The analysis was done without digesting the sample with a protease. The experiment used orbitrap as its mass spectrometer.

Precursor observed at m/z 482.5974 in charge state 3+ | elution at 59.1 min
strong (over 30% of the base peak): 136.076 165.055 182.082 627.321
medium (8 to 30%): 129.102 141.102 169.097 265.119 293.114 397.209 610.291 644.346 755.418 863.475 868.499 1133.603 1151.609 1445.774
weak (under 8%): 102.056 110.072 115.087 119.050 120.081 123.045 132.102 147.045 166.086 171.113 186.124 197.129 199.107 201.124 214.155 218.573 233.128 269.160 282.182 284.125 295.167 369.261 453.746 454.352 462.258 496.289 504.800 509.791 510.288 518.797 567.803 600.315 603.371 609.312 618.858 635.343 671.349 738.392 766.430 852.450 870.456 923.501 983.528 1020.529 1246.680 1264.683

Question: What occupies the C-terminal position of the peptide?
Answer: Y, tyrosine.

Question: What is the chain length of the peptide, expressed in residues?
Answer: Residue count: 13.

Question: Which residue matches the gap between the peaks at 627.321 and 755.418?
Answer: Measured gap 128.097 versus residue mass 128.095: a match to lysine (K).

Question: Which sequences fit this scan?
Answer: QIRGGDKPALDLY
Probability correct: 0.99

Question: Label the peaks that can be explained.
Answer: 182.082 y1, 295.167 y2, 627.321 b6, 755.418 b7, 923.501 b9, 462.258 b9++, 518.797 b10++, 1151.609 b11, 1264.683 b12, 609.312 b6-H2O, 610.291 b6-NH3, 738.392 b7-NH3, 453.746 b9-NH3++, 509.791 b10-H2O++, 510.288 b10-NH3++, 1133.603 b11-H2O, 567.803 b11-NH3++, 1246.680 b12-H2O, 214.155 a2, 1445.774 precursor, 141.102 internal PA-CO, 169.097 internal PA, 282.182 internal PAL, 397.209 internal PALD, 136.076 imm Y

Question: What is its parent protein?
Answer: Phosphorylase b kinase regulatory subunit beta (PHKB, Q93100), residues 888 to 900.

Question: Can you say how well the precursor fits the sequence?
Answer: The expected m/z is 482.5964, making the error +2.0 ppm.

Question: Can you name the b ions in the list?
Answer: b6, b7, b9, b10, b11 and b12.